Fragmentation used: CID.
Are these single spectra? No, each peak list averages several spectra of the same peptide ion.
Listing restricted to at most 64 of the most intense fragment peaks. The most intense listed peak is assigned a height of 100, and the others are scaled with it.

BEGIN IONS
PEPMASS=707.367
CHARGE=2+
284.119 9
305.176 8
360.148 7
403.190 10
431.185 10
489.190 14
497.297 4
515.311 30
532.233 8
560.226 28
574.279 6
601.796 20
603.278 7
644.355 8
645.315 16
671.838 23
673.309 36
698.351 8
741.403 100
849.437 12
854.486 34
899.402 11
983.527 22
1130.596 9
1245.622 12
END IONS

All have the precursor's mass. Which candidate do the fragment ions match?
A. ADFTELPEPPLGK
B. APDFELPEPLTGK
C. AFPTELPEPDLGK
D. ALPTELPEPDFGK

Answer: B, APDFELPEPLTGK. The number of matched b and y ions is 1 for A, 14 for B, 1 for C and 1 for D.

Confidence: very high
Fragment ions: 741.403 is y7 | 673.309 is b6 | 854.486 is y8 | 515.311 is y5 | 560.226 is b5 | 671.838 is y12 2+ | 983.527 is y9 | 645.315 is a6 | 489.190 is internal PDFE | 1245.622 is y11 | 899.402 is b8 | 431.185 is b4 | 403.190 is a4 | 1130.596 is y10 | 284.119 is b3 | 305.176 is y3 | 532.233 is a5 | 644.355 is y6 | 698.351 is prec-H2O 2+ | 360.148 is internal PDF | 497.297 is y5-H2O